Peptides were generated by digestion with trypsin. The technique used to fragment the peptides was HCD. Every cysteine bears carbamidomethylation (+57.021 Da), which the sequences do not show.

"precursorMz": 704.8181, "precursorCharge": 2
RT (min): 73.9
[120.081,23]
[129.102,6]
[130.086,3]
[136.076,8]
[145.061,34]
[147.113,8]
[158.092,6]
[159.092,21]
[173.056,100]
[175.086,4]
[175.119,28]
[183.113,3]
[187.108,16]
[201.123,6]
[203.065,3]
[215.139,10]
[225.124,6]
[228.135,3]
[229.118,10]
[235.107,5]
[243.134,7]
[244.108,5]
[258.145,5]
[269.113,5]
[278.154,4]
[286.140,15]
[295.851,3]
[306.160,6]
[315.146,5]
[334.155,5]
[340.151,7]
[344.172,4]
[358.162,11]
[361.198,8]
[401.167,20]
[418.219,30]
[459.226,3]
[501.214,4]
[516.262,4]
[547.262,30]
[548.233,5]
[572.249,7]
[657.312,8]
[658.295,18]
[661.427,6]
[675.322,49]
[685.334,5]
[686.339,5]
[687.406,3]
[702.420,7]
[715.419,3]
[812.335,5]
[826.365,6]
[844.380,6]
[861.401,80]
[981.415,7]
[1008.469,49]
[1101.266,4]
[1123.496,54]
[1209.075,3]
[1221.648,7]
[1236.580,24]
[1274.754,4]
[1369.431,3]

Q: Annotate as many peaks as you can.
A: {"imm F": 120.081, "a1": 145.061, "y1-NH3": 158.092, "imm W": 159.092, "b1": 173.056, "y1": 175.119, "internal-LD-CO": 201.123, "internal-LD": 229.118, "internal-GW": 244.108, "a2": 258.145, "b2": 286.140, "internal-FW-CO": 306.160, "internal-WQ": 315.146, "internal-FW": 334.155, "y2-NH3": 344.172, "y2": 361.198, "b3": 401.167, "y3": 418.219, "y4": 547.262, "b4": 548.233, "y5-H2O": 657.312, "y5-NH3": 658.295, "y5": 675.322, "y6-NH3": 844.380, "y6": 861.401, "y7": 1008.469, "y8": 1123.496, "y9": 1236.580}

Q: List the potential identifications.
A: [Carbamyl]-ELDFWQEGWR, probability 99%

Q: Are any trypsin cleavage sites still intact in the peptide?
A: No.

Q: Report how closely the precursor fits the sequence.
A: Calculation gives m/z 704.8177, hence an error of +0.6 ppm.

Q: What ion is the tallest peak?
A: Peak at m/z 173.056, assigned b1: the first residue (E), charge 1+.

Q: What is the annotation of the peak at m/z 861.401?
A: The peak at m/z 861.401 is y6: the last 6 residues (WQEGWR), charge 1+.